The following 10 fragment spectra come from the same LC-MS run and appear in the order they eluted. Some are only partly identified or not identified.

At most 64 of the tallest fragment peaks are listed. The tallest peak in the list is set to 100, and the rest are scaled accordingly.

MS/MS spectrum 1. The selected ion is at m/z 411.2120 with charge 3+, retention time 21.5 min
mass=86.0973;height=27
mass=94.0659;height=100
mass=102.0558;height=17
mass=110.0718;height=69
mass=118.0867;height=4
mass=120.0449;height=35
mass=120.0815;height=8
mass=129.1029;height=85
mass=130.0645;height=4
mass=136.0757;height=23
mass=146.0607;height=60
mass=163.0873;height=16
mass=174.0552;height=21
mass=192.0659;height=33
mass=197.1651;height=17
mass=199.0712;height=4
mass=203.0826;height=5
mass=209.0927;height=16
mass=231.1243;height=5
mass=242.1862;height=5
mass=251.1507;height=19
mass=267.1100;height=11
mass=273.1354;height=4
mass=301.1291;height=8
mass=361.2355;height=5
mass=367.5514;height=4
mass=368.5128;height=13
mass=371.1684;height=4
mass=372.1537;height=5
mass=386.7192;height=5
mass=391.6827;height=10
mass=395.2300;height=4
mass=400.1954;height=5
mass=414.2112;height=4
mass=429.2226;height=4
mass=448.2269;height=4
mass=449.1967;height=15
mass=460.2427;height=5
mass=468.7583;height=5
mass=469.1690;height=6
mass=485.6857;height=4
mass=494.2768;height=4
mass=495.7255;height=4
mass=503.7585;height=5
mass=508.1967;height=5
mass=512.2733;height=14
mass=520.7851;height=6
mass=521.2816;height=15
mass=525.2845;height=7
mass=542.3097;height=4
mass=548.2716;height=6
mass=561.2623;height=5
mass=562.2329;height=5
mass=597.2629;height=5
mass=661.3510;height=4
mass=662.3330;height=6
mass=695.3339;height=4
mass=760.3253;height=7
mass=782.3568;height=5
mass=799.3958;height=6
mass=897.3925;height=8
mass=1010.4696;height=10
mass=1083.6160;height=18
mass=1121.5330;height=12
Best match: unidentified
Neutral mass: 1230.614 Da

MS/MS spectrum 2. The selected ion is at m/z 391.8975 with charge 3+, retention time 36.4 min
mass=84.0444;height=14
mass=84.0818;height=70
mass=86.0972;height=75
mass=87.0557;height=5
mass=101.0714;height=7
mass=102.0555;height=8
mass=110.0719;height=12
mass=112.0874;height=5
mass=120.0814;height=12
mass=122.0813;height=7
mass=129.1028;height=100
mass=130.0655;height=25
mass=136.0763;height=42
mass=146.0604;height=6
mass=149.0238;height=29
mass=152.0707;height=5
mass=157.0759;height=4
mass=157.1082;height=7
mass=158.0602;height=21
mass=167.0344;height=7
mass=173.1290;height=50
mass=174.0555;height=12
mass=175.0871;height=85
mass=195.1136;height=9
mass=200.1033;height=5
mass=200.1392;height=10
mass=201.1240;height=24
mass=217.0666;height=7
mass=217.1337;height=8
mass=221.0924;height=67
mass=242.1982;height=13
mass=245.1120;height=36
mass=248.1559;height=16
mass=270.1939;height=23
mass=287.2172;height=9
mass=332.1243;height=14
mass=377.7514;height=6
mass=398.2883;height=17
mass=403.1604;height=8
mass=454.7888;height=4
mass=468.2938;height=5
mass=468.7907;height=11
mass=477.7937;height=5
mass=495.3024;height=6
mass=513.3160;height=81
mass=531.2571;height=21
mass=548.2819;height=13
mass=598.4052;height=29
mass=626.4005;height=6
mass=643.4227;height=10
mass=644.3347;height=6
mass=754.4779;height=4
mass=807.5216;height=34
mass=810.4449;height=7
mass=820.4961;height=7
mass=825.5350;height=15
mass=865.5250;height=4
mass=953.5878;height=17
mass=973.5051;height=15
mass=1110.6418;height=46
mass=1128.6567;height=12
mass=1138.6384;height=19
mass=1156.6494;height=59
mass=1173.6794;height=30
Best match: no reliable match
Neutral mass: 1172.671 Da

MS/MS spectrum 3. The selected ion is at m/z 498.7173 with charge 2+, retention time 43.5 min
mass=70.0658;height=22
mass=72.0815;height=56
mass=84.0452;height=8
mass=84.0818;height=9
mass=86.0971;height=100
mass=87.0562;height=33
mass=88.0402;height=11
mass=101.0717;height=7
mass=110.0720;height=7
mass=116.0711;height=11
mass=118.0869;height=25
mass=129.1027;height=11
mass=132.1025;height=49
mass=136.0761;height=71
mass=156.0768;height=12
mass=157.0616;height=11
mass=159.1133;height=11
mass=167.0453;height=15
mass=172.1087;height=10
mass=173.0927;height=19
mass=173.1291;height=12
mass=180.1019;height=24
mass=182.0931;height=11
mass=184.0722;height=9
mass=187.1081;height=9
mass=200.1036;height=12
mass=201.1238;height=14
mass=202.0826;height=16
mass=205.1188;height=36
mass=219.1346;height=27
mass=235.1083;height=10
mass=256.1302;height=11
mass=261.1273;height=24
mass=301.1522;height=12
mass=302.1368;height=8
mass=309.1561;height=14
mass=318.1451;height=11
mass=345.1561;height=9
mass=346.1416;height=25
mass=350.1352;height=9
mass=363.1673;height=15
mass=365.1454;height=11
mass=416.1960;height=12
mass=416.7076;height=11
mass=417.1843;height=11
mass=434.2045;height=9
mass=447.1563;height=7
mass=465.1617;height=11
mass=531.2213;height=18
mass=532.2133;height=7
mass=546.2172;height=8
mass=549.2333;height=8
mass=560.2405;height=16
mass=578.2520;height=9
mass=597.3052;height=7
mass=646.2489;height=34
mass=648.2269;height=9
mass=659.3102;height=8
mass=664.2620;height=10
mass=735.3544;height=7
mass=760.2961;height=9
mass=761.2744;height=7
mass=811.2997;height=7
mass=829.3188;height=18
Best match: QAYADDNSL
Confidence: secure
Also possible: none found
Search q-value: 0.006; Neutral mass: 995.420 Da
Annotated peaks:
mass=70.0658;height=22 (?)
mass=72.0815;height=56 (?)
mass=84.0452;height=8 (imm. Q-17)
mass=84.0818;height=9 (?)
mass=86.0971;height=100 (imm. L/I)
mass=87.0562;height=33 (imm. N)
mass=88.0402;height=11 (imm. D)
mass=101.0717;height=7 (a1)
mass=110.0720;height=7 (?)
mass=116.0711;height=11 (?)
mass=118.0869;height=25 (?)
mass=129.1027;height=11 (?)
mass=132.1025;height=49 (y1)
mass=136.0761;height=71 (imm. Y)
mass=156.0768;height=12 (?)
mass=157.0616;height=11 (?)
mass=159.1133;height=11 (?)
mass=167.0453;height=15 (?)
mass=172.1087;height=10 (a2)
mass=173.0927;height=19 (?)
mass=173.1291;height=12 (?)
mass=180.1019;height=24 (?)
mass=182.0931;height=11 (b2-18)
mass=184.0722;height=9 (internal-NS-18)
mass=187.1081;height=9 (?)
mass=200.1036;height=12 (b2)
mass=201.1238;height=14 (y2-18)
mass=202.0826;height=16 (internal-NS)
mass=205.1188;height=36 (?)
mass=219.1346;height=27 (y2)
mass=235.1083;height=10 (internal-AY)
mass=256.1302;height=11 (?)
mass=261.1273;height=24 (?)
mass=301.1522;height=12 (?)
mass=302.1368;height=8 (?)
mass=309.1561;height=14 (?)
mass=318.1451;height=11 (?)
mass=345.1561;height=9 (b3-18)
mass=346.1416;height=25 (b3-17)
mass=350.1352;height=9 (internal-YAD)
mass=363.1673;height=15 (b3)
mass=365.1454;height=11 (?)
mass=416.1960;height=12 (b4-18)
mass=416.7076;height=11 (?)
mass=417.1843;height=11 (?)
mass=434.2045;height=9 (b4)
mass=447.1563;height=7 (?)
mass=465.1617;height=11 (internal-YADD)
mass=531.2213;height=18 (b5-18)
mass=532.2133;height=7 (?)
mass=546.2172;height=8 (?)
mass=549.2333;height=8 (b5)
mass=560.2405;height=16 (?)
mass=578.2520;height=9 (?)
mass=597.3052;height=7 (?)
mass=646.2489;height=34 (b6-18)
mass=648.2269;height=9 (?)
mass=659.3102;height=8 (?)
mass=664.2620;height=10 (b6)
mass=735.3544;height=7 (?)
mass=760.2961;height=9 (b7-18)
mass=761.2744;height=7 (b7-17)
mass=811.2997;height=7 (?)
mass=829.3188;height=18 (?)

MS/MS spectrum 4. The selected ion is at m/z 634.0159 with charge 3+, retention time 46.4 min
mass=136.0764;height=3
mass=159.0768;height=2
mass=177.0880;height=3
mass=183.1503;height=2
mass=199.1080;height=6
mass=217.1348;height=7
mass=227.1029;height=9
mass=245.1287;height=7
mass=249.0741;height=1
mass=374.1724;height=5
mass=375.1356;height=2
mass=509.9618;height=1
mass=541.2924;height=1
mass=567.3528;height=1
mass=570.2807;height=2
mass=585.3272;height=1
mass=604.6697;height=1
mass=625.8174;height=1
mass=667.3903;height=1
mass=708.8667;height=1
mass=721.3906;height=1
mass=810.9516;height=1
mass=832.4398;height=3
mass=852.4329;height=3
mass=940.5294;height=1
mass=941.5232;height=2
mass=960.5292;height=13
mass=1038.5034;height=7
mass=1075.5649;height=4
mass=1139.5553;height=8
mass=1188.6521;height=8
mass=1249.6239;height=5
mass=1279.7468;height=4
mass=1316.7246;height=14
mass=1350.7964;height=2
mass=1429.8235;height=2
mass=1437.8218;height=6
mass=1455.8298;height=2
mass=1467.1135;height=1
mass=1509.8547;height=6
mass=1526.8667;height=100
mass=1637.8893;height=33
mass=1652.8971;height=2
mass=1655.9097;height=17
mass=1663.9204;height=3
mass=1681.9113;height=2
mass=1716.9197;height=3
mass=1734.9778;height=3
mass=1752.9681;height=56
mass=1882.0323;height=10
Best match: FPEPIKLDKNDRAKASA
Confidence: secure
Also possible: none found
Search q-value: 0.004; Protein: Ras-related protein Rab-7a (RAB7A, P51149); Neutral mass: 1899.026 Da
Annotated peaks:
mass=136.0764;height=3 (?)
mass=159.0768;height=2 (y2-18)
mass=177.0880;height=3 (y2)
mass=183.1503;height=2 (?)
mass=199.1080;height=6 (internal-PE-28)
mass=217.1348;height=7 (a2)
mass=227.1029;height=9 (internal-PE)
mass=245.1287;height=7 (b2)
mass=249.0741;height=1 (?)
mass=374.1724;height=5 (b3)
mass=375.1356;height=2 (?)
mass=509.9618;height=1 (?)
mass=541.2924;height=1 (?)
mass=567.3528;height=1 (internal-PIKLD)
mass=570.2807;height=2 (?)
mass=585.3272;height=1 (?)
mass=604.6697;height=1 (?)
mass=625.8174;height=1 (?)
mass=667.3903;height=1 (?)
mass=708.8667;height=1 (?)
mass=721.3906;height=1 (?)
mass=810.9516;height=1 (?)
mass=832.4398;height=3 (y8)
mass=852.4329;height=3 (?)
mass=940.5294;height=1 (b8)
mass=941.5232;height=2 (?)
mass=960.5292;height=13 (y9)
mass=1038.5034;height=7 (?)
mass=1075.5649;height=4 (y10)
mass=1139.5553;height=8 (?)
mass=1188.6521;height=8 (y11)
mass=1249.6239;height=5 (?)
mass=1279.7468;height=4 (?)
mass=1316.7246;height=14 (y12)
mass=1350.7964;height=2 (?)
mass=1429.8235;height=2 (y13)
mass=1437.8218;height=6 (?)
mass=1455.8298;height=2 (?)
mass=1467.1135;height=1 (?)
mass=1509.8547;height=6 (y14-17)
mass=1526.8667;height=100 (y14)
mass=1637.8893;height=33 (y15-18)
mass=1652.8971;height=2 (b14)
mass=1655.9097;height=17 (y15)
mass=1663.9204;height=3 (?)
mass=1681.9113;height=2 (?)
mass=1716.9197;height=3 (?)
mass=1734.9778;height=3 (y16-18)
mass=1752.9681;height=56 (y16)
mass=1882.0323;height=10 (?)

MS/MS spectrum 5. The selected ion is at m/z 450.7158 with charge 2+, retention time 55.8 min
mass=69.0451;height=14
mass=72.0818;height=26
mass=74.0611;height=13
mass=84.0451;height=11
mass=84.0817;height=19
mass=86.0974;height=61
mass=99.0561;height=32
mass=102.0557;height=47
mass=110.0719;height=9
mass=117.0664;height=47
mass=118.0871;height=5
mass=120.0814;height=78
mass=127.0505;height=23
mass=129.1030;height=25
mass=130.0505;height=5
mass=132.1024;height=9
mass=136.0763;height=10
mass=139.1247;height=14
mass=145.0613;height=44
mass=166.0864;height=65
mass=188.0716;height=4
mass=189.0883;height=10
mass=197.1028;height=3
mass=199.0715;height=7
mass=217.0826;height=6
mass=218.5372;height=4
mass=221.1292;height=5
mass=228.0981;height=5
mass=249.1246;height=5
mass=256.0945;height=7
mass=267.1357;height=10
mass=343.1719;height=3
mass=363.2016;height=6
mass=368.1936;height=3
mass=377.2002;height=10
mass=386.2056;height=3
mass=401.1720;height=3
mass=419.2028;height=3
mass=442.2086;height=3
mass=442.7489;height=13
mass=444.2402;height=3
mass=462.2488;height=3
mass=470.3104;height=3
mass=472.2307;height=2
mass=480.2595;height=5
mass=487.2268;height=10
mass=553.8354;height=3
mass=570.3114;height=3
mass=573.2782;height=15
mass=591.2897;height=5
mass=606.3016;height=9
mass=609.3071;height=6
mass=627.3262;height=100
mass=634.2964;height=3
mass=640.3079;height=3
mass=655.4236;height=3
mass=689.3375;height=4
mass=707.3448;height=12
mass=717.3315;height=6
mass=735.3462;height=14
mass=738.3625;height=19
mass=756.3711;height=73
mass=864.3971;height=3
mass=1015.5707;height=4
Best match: GSEGRFTF
Confidence: secure
Also possible: none found
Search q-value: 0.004; Neutral mass: 899.417 Da
Annotated peaks:
mass=69.0451;height=14 (?)
mass=72.0818;height=26 (?)
mass=74.0611;height=13 (imm. T)
mass=84.0451;height=11 (imm. E-18)
mass=84.0817;height=19 (?)
mass=86.0974;height=61 (?)
mass=99.0561;height=32 (?)
mass=102.0557;height=47 (imm. E)
mass=110.0719;height=9 (?)
mass=117.0664;height=47 (a2)
mass=118.0871;height=5 (?)
mass=120.0814;height=78 (imm. F)
mass=127.0505;height=23 (b2-18)
mass=129.1030;height=25 (?)
mass=130.0505;height=5 (?)
mass=132.1024;height=9 (?)
mass=136.0763;height=10 (?)
mass=139.1247;height=14 (?)
mass=145.0613;height=44 (b2)
mass=166.0864;height=65 (y1)
mass=188.0716;height=4 (?)
mass=189.0883;height=10 (internal-SE-28)
mass=197.1028;height=3 (?)
mass=199.0715;height=7 (internal-SE-18)
mass=217.0826;height=6 (internal-SE)
mass=218.5372;height=4 (?)
mass=221.1292;height=5 (?)
mass=228.0981;height=5 (?)
mass=249.1246;height=5 (y2-18)
mass=256.0945;height=7 (b3-18)
mass=267.1357;height=10 (y2)
mass=343.1719;height=3 (internal-EGR)
mass=363.2016;height=6 (?)
mass=368.1936;height=3 (?)
mass=377.2002;height=10 (?)
mass=386.2056;height=3 (?)
mass=401.1720;height=3 (?)
mass=419.2028;height=3 (?)
mass=442.2086;height=3 (?)
mass=442.7489;height=13 (?)
mass=444.2402;height=3 (?)
mass=462.2488;height=3 (internal-GRFT)
mass=470.3104;height=3 (?)
mass=472.2307;height=2 (?)
mass=480.2595;height=5 (?)
mass=487.2268;height=10 (b5)
mass=553.8354;height=3 (?)
mass=570.3114;height=3 (y4)
mass=573.2782;height=15 (?)
mass=591.2897;height=5 (?)
mass=606.3016;height=9 (a6)
mass=609.3071;height=6 (?)
mass=627.3262;height=100 (y5)
mass=634.2964;height=3 (b6)
mass=640.3079;height=3 (?)
mass=655.4236;height=3 (?)
mass=689.3375;height=4 (?)
mass=707.3448;height=12 (a7)
mass=717.3315;height=6 (b7-18)
mass=735.3462;height=14 (b7)
mass=738.3625;height=19 (y6-18)
mass=756.3711;height=73 (y6)
mass=864.3971;height=3 (?)
mass=1015.5707;height=4 (?)

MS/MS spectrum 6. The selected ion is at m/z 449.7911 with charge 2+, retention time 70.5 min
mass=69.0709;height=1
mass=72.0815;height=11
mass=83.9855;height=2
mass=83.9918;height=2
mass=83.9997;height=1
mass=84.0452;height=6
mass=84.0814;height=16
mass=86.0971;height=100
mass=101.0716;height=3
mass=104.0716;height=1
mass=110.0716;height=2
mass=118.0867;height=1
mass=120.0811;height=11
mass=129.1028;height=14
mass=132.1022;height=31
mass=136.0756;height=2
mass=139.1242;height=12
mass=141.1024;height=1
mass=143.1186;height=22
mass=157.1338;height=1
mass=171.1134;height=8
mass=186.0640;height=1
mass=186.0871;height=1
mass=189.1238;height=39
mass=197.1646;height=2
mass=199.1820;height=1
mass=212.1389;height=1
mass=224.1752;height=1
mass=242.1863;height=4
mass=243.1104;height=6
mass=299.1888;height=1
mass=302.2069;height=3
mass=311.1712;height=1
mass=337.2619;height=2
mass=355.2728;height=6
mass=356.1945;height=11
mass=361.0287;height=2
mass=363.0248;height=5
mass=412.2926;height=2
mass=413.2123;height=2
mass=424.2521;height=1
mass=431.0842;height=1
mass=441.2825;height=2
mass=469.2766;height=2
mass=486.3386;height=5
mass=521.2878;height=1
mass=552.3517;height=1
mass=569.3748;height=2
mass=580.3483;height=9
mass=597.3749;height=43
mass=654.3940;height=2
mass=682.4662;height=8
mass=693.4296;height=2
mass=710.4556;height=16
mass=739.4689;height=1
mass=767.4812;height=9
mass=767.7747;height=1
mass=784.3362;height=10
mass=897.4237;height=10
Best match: KLLGGQIGL
Confidence: favoured
Also possible: KLLQNIGI (outside chance)
Neutral mass: 897.568 Da
Annotated peaks for the first candidate:
mass=69.0709;height=1 (?)
mass=72.0815;height=11 (?)
mass=83.9855;height=2 (?)
mass=83.9918;height=2 (?)
mass=83.9997;height=1 (?)
mass=84.0452;height=6 (imm. Q-17)
mass=84.0814;height=16 (imm. K-17)
mass=86.0971;height=100 (imm. L/I)
mass=101.0716;height=3 (imm. Q)
mass=104.0716;height=1 (?)
mass=110.0716;height=2 (?)
mass=118.0867;height=1 (?)
mass=120.0811;height=11 (?)
mass=129.1028;height=14 (?)
mass=132.1022;height=31 (y1)
mass=136.0756;height=2 (?)
mass=139.1242;height=12 (?)
mass=141.1024;height=1 (?)
mass=143.1186;height=22 (?)
mass=157.1338;height=1 (?)
mass=171.1134;height=8 (y2-18)
mass=186.0640;height=1 (?)
mass=186.0871;height=1 (internal-GQ)
mass=189.1238;height=39 (y2)
mass=197.1646;height=2 (?)
mass=199.1820;height=1 (?)
mass=212.1389;height=1 (?)
mass=224.1752;height=1 (b2-18)
mass=242.1863;height=4 (b2)
mass=243.1104;height=6 (internal-GGQ)
mass=299.1888;height=1 (b6^2)
mass=302.2069;height=3 (y3)
mass=311.1712;height=1 (?)
mass=337.2619;height=2 (b3-18)
mass=355.2728;height=6 (b3)
mass=356.1945;height=11 (internal-LGGQ)
mass=361.0287;height=2 (?)
mass=363.0248;height=5 (?)
mass=412.2926;height=2 (b4)
mass=413.2123;height=2 (?)
mass=424.2521;height=1 (?)
mass=431.0842;height=1 (?)
mass=441.2825;height=2 (precursor-17^2)
mass=469.2766;height=2 (?)
mass=486.3386;height=5 (?)
mass=521.2878;height=1 (?)
mass=552.3517;height=1 (?)
mass=569.3748;height=2 (a6)
mass=580.3483;height=9 (b6-17)
mass=597.3749;height=43 (b6)
mass=654.3940;height=2 (?)
mass=682.4662;height=8 (a7)
mass=693.4296;height=2 (b7-17)
mass=710.4556;height=16 (b7)
mass=739.4689;height=1 (?)
mass=767.4812;height=9 (b8)
mass=767.7747;height=1 (?)
mass=784.3362;height=10 (?)
mass=897.4237;height=10 (?)

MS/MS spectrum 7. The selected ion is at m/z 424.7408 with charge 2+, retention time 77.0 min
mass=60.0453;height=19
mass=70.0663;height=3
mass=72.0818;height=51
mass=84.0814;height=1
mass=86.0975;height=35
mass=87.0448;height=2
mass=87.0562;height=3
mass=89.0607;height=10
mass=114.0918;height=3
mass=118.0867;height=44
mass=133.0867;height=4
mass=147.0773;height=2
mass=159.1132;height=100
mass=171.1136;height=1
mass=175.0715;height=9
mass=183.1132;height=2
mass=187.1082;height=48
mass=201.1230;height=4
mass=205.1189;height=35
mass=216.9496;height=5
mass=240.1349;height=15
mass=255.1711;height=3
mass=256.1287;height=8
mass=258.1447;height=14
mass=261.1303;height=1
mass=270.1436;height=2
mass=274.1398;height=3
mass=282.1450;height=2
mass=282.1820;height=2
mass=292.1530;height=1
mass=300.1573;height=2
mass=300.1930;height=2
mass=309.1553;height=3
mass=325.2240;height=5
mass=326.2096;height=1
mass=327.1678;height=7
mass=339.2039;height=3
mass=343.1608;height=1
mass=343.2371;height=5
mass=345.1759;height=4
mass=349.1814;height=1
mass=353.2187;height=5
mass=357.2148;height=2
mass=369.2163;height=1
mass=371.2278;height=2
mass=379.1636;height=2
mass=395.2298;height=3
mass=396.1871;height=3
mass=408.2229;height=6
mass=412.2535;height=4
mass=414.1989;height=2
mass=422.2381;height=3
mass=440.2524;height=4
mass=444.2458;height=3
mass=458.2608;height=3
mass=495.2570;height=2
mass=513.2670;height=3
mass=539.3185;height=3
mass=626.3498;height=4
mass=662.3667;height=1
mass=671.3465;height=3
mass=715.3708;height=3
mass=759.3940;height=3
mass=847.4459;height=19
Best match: SVLGSLSSV
Confidence: favoured
Also possible: SGLVSLSSV (outside chance); LSSVGLSSV (outside chance)
Neutral mass: 847.467 Da
Annotated peaks for the first candidate:
mass=60.0453;height=19 (a1)
mass=70.0663;height=3 (?)
mass=72.0818;height=51 (imm. V)
mass=84.0814;height=1 (?)
mass=86.0975;height=35 (imm. L/I)
mass=87.0448;height=2 (?)
mass=87.0562;height=3 (?)
mass=89.0607;height=10 (?)
mass=114.0918;height=3 (?)
mass=118.0867;height=44 (y1)
mass=133.0867;height=4 (?)
mass=147.0773;height=2 (internal-SS-28)
mass=159.1132;height=100 (a2)
mass=171.1136;height=1 (internal-LG)
mass=175.0715;height=9 (internal-SS)
mass=183.1132;height=2 (internal-SL-18)
mass=187.1082;height=48 (b2)
mass=201.1230;height=4 (internal-SL)
mass=205.1189;height=35 (y2)
mass=216.9496;height=5 (?)
mass=240.1349;height=15 (internal-LGS-18)
mass=255.1711;height=3 (?)
mass=256.1287;height=8 (?)
mass=258.1447;height=14 (internal-LGS)
mass=261.1303;height=1 (?)
mass=270.1436;height=2 (?)
mass=274.1398;height=3 (y3-18)
mass=282.1450;height=2 (?)
mass=282.1820;height=2 (b3-18)
mass=292.1530;height=1 (y3)
mass=300.1573;height=2 (?)
mass=300.1930;height=2 (b3)
mass=309.1553;height=3 (?)
mass=325.2240;height=5 (?)
mass=326.2096;height=1 (?)
mass=327.1678;height=7 (?)
mass=339.2039;height=3 (b4-18)
mass=343.1608;height=1 (?)
mass=343.2371;height=5 (?)
mass=345.1759;height=4 (internal-GSLS)
mass=349.1814;height=1 (?)
mass=353.2187;height=5 (?)
mass=357.2148;height=2 (b4)
mass=369.2163;height=1 (?)
mass=371.2278;height=2 (internal-LGSL)
mass=379.1636;height=2 (?)
mass=395.2298;height=3 (?)
mass=396.1871;height=3 (?)
mass=408.2229;height=6 (?)
mass=412.2535;height=4 (?)
mass=414.1989;height=2 (?)
mass=422.2381;height=3 (?)
mass=440.2524;height=4 (?)
mass=444.2458;height=3 (b5)
mass=458.2608;height=3 (?)
mass=495.2570;height=2 (?)
mass=513.2670;height=3 (?)
mass=539.3185;height=3 (b6-18)
mass=626.3498;height=4 (b7-18)
mass=662.3667;height=1 (?)
mass=671.3465;height=3 (?)
mass=715.3708;height=3 (?)
mass=759.3940;height=3 (?)
mass=847.4459;height=19 (?)

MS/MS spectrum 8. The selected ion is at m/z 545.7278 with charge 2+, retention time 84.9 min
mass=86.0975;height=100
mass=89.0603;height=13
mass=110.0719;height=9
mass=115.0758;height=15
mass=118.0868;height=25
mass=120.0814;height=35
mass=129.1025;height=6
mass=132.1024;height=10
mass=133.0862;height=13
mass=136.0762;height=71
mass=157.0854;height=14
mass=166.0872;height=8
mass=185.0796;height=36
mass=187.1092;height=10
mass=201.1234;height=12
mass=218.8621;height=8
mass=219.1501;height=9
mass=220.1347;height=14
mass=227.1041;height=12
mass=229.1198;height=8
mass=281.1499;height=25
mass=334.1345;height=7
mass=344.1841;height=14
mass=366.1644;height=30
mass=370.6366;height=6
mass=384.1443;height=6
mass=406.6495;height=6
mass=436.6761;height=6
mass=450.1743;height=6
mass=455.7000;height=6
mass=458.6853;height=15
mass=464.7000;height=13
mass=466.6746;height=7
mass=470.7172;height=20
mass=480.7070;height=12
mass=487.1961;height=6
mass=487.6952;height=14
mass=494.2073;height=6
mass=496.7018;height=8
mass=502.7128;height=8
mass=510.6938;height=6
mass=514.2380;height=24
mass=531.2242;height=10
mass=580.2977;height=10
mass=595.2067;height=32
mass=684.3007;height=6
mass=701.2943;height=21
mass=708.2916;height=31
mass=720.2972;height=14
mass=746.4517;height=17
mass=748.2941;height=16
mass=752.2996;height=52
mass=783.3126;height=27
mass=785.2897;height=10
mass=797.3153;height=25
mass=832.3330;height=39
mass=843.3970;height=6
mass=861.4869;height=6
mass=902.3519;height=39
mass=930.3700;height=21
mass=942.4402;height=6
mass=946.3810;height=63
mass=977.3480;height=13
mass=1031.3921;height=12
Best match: not identified
Neutral mass: 1089.441 Da

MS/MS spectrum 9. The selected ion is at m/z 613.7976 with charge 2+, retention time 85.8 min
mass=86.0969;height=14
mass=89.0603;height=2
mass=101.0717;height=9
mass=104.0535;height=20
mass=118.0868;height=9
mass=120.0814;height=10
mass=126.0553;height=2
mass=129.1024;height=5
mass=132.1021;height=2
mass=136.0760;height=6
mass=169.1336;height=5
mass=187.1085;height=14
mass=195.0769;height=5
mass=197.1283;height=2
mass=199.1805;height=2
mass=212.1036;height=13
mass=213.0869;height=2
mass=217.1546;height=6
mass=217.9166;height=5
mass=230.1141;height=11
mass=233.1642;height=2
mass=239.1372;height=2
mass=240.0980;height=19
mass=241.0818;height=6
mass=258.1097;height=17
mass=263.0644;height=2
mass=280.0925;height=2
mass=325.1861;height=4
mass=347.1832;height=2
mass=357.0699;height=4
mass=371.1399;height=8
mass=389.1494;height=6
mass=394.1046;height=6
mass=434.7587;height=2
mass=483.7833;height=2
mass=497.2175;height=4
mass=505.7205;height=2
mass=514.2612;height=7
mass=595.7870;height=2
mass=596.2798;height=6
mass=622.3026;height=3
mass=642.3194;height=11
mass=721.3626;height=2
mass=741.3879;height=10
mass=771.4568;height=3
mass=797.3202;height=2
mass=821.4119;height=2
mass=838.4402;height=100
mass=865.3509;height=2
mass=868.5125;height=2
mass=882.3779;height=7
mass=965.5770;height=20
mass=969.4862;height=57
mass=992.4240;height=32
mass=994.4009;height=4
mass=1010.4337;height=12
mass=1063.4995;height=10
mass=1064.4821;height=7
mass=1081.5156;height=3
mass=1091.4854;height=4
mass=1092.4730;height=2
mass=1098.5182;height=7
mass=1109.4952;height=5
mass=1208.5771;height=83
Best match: no confident match
Neutral mass: 1225.581 Da

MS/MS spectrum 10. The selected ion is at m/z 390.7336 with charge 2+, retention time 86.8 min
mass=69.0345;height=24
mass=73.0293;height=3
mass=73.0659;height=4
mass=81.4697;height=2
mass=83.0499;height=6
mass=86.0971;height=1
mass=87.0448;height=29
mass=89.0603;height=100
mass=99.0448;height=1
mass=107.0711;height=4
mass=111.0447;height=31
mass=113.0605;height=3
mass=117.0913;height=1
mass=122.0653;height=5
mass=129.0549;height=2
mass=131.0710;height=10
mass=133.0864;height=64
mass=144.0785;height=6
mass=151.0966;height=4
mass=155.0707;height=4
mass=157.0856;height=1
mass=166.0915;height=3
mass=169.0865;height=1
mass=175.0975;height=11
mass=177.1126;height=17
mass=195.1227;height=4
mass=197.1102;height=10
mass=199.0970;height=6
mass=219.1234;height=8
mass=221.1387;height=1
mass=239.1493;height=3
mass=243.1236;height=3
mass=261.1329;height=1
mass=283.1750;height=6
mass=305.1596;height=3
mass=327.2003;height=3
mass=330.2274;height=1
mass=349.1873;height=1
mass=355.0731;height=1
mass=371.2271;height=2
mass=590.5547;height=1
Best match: unassigned
Neutral mass: 779.453 Da

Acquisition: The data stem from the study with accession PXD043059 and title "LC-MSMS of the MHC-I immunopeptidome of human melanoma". Organism: Homo sapiens. The sample: extract: MHC class I immunoprecipitated peptides. Proteolytic digestion was not part of the sample preparation. Acquisition was done on orbitrap.